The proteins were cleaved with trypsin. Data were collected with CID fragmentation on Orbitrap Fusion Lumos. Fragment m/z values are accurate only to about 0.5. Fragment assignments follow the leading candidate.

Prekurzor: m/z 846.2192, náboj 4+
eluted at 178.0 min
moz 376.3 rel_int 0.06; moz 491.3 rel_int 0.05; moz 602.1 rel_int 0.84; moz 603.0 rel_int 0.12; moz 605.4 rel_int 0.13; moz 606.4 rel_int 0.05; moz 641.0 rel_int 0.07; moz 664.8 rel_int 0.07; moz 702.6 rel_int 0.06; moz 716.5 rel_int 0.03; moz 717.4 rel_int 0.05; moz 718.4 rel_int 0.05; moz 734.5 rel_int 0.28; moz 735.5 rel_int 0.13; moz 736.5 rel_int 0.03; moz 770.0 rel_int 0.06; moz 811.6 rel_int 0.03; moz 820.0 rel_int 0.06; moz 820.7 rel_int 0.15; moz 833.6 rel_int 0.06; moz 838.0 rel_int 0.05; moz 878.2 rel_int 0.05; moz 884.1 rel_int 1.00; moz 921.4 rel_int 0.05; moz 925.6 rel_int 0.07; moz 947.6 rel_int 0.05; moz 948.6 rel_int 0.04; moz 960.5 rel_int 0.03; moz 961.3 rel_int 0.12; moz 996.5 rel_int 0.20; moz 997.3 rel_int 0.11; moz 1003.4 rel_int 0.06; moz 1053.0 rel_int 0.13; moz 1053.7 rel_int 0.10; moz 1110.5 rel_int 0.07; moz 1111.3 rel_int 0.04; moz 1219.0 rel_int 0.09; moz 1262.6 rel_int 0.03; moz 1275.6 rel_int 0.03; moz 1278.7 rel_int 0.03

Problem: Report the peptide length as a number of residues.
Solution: The peptide has 24 residues.

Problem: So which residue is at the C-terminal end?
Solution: K = lysine.

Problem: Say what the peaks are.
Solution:
376.3 → y1 +K(+229.16)
491.3 → y2 +D
605.4 → y3 +N
734.5 → y4 +E
833.6 → y5 +V
947.6 → y6 +N
1278.7 → y9 +DSE
884.1 → y20+++
602.1 → b6++
820.0 → b10++
996.5 → b14++
1053.0 → b15++ +I
716.5 → y4-H2O
717.4 → y4-NH3
606.4 → y3 isotope
735.5 → y4 isotope

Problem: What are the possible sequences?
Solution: (+229.16)-YPLEIK(+229.16)PPNQPLAAIDSENVENDK(+229.16), probability 0.99

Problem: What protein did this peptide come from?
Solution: Rab5 GDP/GTP exchange factor (RABGEF1, Q9UJ41), residues 456 to 479.

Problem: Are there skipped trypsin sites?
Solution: Zero.

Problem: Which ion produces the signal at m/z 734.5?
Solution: The ion at m/z 734.5 is y4, corresponding to the last 4 residues (ENDK), charge 1+.